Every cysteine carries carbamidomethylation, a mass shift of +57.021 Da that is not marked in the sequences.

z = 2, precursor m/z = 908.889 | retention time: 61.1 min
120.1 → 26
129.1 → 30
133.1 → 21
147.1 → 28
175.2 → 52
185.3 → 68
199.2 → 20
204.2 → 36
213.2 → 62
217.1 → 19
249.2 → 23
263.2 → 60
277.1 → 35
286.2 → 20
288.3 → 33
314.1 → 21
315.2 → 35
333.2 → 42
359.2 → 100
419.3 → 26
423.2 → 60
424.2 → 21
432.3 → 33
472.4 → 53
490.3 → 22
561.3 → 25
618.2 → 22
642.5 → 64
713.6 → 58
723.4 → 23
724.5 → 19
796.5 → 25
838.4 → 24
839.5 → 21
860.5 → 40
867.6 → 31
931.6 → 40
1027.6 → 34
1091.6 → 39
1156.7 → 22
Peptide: M(+15.99)DCSSECAM(+15.99)AGLLALR
Estimated confidence: 99%
Could also be: none in contention
Formula: C70H121N21O27S4; Monoisotopic mass: 1815.7624 Da; Explained intensity: 45%
Explained peaks: 359.2: y3, 642.5: y6, 263.2: b2, 423.2: b3, 713.6: y7, 472.4: y4, 175.2: y1, 860.5: y8, 931.6: y9, 1091.6: y10, 288.3: y2, 120.1: a1, 424.2: b3+i

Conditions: Experimental condition: organism: Salmonella enterica serovar Typhimurium; material: cells; medium: M9CA medium with glucose. Proteins were proteolysed with trypsin. Source instrument: Orbitrap Fusion Lumos. Fragments were measured at unit resolution, so match them within 0.5 m/z.